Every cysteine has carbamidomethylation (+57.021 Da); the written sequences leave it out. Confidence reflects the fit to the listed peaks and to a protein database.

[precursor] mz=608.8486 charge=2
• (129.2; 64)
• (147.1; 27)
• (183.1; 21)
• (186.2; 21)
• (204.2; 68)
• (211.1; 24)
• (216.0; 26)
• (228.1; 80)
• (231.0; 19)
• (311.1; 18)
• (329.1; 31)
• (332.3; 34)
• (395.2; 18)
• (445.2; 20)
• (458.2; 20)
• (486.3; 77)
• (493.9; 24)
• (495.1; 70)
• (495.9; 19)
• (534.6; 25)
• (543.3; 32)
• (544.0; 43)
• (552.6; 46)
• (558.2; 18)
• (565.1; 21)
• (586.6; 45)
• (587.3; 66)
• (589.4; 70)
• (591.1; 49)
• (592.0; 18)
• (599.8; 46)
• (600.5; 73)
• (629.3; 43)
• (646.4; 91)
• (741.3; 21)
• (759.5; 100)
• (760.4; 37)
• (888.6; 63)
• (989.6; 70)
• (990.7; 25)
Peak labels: y1+ +K = 147.1, y2+ +G = 204.2, y3+ +K = 332.3, y6+ +SNI = 646.4, y7+ +L = 759.5, y8+ +E = 888.6, y9+ +T = 989.6, y10++ +N = 552.6, b2+ +LN = 228.1, b3+ +T = 329.1, b4+ +E = 458.2, y1-H2O+ = 129.2, y2-H2O+ = 186.2, b2-NH3+ = 211.1, b3-H2O+ = 311.1, y4+ or y8++ = 445.2, precursor-H2O++ = 599.8, y7+ isotope = 760.4, y9+ isotope = 990.7
Candidates:
* LNTELSNIKGK [confident]
Error: +0.3 ppm | Share of listed intensity explained: 53% | Protein: Trigger factor (tig, A9W5F4) | Species: Methylorubrum extorquens | Stretches of unproven order: S6-I8

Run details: The sample originates from Methylorubrum extorquens PA1. Protease for the digest: trypsin. Fragment spectra were generated by HCD and measured on Orbitrap Fusion. The fragment scans are low resolution (about ±0.5 m/z).